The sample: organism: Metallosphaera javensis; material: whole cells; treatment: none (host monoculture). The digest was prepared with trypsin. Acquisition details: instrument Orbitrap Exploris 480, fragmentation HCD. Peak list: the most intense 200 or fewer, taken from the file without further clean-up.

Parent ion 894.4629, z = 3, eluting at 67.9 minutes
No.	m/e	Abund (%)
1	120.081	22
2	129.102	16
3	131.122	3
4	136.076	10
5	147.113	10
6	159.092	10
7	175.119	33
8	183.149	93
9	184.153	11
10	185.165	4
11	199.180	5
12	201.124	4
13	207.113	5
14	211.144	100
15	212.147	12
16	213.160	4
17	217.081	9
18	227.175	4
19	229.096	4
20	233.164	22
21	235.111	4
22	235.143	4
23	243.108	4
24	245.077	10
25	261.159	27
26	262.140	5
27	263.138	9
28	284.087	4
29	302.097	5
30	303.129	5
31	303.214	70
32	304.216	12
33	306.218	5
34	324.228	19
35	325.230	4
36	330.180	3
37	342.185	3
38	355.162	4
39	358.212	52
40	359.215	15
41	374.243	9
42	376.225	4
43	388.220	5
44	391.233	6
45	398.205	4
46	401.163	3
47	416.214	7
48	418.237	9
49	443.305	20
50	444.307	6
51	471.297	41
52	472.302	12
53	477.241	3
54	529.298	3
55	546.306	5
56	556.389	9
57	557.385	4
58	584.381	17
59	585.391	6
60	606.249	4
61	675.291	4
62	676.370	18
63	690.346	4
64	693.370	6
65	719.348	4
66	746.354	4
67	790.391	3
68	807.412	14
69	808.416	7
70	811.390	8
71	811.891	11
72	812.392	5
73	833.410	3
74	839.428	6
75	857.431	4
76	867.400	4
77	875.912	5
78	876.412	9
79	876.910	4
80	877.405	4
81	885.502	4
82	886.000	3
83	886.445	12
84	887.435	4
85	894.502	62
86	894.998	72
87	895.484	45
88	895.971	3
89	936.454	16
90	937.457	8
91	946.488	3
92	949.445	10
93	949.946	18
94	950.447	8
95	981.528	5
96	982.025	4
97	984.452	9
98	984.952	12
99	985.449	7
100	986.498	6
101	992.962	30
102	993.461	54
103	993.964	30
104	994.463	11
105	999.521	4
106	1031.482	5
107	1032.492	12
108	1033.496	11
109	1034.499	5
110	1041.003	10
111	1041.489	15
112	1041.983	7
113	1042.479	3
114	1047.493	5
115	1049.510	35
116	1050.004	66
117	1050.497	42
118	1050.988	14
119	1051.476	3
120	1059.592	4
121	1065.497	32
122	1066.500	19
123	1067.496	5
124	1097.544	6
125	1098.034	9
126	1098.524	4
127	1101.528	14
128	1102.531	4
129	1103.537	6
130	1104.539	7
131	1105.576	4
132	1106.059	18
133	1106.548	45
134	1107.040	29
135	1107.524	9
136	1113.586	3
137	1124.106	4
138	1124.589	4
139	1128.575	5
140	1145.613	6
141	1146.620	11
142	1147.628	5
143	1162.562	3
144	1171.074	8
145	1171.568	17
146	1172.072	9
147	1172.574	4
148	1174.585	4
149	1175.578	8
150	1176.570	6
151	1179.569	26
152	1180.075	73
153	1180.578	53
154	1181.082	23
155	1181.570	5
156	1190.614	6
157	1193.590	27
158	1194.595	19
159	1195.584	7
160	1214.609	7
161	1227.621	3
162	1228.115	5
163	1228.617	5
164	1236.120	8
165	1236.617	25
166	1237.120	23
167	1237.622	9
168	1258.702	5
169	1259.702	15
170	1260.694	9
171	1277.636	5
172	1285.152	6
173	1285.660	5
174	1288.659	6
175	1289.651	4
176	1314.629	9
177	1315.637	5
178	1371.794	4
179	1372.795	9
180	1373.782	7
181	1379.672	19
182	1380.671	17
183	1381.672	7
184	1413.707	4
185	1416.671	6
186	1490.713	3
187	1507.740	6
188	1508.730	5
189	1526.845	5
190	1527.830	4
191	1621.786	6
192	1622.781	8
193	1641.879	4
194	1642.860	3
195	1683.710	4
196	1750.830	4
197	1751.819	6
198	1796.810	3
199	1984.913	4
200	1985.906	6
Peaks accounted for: y1 +K at 147.113; y3 +DK[+27.9949] at 418.237; y5 +FQ at 693.370; y6 +N at 807.412; y7 +E at 936.454; y8 +E at 1065.497; y9 +K at 1193.590; y10 +W at 1379.672; y10^2 at 690.346; y11 +Q at 1507.740; y12 +N at 1621.786; y12^2 at 811.390; y13 +E at 1750.830; y13^2 at 875.912; y14^2 +F at 949.445; y15 +S at 1984.913; y15^2 at 992.962; y16^2 +I at 1049.510; y17^2 +I at 1106.059; y18^2 +F at 1179.569; y19^2 +I at 1236.120; b2 +LP at 211.144; b3 +I at 324.228; b4 +F at 471.297; b5 +I at 584.381; y1-H2O at 129.102; y6-NH3 at 790.391; y8-H2O at 1047.493; y9-H2O at 1175.578; y11-NH3 at 1490.713; y13-NH3^2 at 867.400; y15-NH3^2 at 984.452; y16-NH3^2 at 1041.003; y17-NH3^2 at 1097.544; y18-NH3^2 at 1171.074; y19-NH3^2 at 1227.621; b3-H2O at 306.218; b16-NH3^2 at 986.498; a2 at 183.149; a4 at 443.305; a5 at 556.389; int II-CO at 199.180; int IS at 201.124; int SF-CO at 207.113; int II at 227.175; int SF at 235.111; int ISFE at 477.241; imm(F) at 120.081; imm(W) at 159.092; a2 13C at 184.153; b2 13C at 212.147; b3 13C at 325.230; a4 13C at 444.307; b4 13C at 472.302; y6 13C at 808.416; y12^2 13C at 811.891; y12^2 13C2 at 812.392; y13^2 13C at 876.412; y13^2 13C2 at 876.910; y13^2 13C3 at 877.405; y7 13C at 937.457; y14^2 13C at 949.946; y14^2 13C2 at 950.447; y15-NH3^2 13C at 984.952; y15-NH3^2 13C2 at 985.449; y15^2 13C at 993.461; y15^2 13C2 at 993.964; y15^2 13C3 at 994.463; y16^2 13C at 1050.004; y16^2 13C2 at 1050.497; y8 13C at 1066.500; y8 13C2 at 1067.496; y18-NH3^2 13C at 1171.568; y18-NH3^2 13C2 at 1172.072; y18-NH3^2 13C3 at 1172.574; y18^2 13C at 1180.075; y18^2 13C2 at 1180.578; y18^2 13C3 at 1181.082; y9 13C at 1194.595; y19-NH3^2 13C at 1228.115; y19-NH3^2 13C2 at 1228.617; y10 13C at 1380.671; y10 13C2 at 1381.672; y11 13C at 1508.730; y12 13C at 1622.781; y13 13C at 1751.819; y15 13C at 1985.906
Putative peptide: LPIFIISFENQWKEENFQDK[+27.9949]K (probable)
Chemical formula: C126H185N29O36
Calculated mass: 2680.3537 Da
Precursor mass error: +4.9 ppm
Bonds covered: 17 of 20
Measured neutral mass: 2680.367 Da
Order not shown by the fragments: L1-P2, F17-Q18, D19-K20